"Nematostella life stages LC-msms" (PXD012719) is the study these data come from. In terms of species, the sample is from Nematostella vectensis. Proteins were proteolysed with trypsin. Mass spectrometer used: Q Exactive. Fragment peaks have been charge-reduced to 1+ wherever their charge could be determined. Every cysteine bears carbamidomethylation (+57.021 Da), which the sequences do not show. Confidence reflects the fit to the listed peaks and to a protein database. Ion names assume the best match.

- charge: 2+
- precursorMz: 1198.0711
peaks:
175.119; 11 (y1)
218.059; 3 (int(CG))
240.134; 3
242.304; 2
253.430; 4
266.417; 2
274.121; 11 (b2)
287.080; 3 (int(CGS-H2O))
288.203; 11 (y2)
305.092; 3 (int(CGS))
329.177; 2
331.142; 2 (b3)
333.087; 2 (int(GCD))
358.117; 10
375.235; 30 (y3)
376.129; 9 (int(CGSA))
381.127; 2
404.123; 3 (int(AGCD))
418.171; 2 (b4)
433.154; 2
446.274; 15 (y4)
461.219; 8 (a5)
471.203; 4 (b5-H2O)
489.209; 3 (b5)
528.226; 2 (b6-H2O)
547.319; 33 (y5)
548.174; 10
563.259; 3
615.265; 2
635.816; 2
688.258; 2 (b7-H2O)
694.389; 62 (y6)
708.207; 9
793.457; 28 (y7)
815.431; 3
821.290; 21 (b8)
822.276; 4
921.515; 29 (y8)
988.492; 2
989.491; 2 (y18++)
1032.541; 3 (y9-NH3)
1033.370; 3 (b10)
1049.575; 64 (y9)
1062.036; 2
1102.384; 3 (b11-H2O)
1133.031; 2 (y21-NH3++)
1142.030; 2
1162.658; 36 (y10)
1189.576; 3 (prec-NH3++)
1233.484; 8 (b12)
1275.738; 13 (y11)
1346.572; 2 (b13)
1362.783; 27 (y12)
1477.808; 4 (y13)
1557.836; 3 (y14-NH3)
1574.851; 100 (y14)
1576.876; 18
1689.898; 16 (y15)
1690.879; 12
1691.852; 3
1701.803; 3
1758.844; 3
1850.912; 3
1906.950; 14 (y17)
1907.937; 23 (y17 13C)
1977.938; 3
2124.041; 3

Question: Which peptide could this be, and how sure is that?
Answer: ICGSAGCDPDSLIQQVFTASLR
Chance of being right: 0.99

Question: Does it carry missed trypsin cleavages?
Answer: Missed sites: 0.